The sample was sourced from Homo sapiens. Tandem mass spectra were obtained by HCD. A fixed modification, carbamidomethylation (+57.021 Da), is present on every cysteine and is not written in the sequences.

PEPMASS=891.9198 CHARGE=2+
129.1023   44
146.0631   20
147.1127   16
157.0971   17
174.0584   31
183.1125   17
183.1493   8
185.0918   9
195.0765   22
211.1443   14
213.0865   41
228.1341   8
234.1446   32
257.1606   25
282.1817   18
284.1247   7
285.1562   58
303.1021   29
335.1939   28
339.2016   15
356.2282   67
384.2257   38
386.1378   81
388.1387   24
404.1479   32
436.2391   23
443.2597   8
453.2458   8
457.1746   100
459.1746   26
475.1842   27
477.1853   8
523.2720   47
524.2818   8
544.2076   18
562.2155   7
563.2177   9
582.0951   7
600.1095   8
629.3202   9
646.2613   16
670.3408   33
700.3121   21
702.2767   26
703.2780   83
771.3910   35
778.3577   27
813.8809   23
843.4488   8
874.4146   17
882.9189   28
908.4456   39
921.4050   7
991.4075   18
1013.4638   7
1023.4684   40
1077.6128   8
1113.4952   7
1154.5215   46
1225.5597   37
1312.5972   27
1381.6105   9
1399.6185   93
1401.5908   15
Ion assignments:
147.1127 → y(1)
234.1446 → y(2)
335.1939 → y(3)
436.2391 → y(4)
523.2720 → y(5)
670.3408 → y(6)
771.3910 → y(7)
908.4456 → y(8)
1023.4684 → y(9)
1154.5215 → y(10)
1225.5597 → y(11)
1312.5972 → y(12)
1399.6185 → y(13)
700.3121 → y(13) 2+
778.3577 → y(15) 2+
813.8809 → y(16) 2+
157.0971 → b(2)
228.1341 → b(3)
285.1562 → b(4)
384.2257 → b(5)
629.3202 → b(8)
1113.4952 → b(12)
1381.6105 → y(13)-H2O
453.2458 → b(6)-H2O
129.1023 → a(2)
257.1606 → a(4)
356.2282 → a(5)
882.9189 → precursor-H2O 2+
Sequences that fit:
1. GVAGVSSAMDHTFSTTSK (very strong)
Mods: none; Elemental formula: C74H119N21O28S; Calculated mass: 1781.8254 Da; Precursor error: -0.2 ppm; Share of listed intensity explained: 53%; Bond coverage: 16 of 17; From protein: Reticulon-1 (RTN1, Q16799); Protein's organism: Homo sapiens; Neutral mass: 1781.825 Da; Order not fixed by the main ion series: G1-V2